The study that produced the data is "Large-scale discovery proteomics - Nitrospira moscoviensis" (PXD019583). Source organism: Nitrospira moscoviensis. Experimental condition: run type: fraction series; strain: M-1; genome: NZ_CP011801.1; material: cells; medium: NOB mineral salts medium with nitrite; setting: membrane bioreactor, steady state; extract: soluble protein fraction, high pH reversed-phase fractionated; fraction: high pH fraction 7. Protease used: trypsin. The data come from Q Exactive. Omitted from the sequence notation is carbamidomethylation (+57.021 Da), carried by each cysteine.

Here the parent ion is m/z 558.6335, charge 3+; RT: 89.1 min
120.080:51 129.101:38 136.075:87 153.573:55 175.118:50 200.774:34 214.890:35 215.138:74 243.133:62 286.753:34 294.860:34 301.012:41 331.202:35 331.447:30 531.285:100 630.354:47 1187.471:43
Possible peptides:
1. LETILSGMQAVAEGVR (0.90)
Modified residues: none | Calculated monoisotopic mass: 1672.8818 Da | Share of listed intensity explained: 39% | Cleavages seen: 4 of 15 | Order not fixed by the main ion series: L1-E2, T3-A10, A12-V15
Interpreted peaks: 175.118: y1; 215.138: a2; 243.133: b2; 531.285: y5; 630.354: y6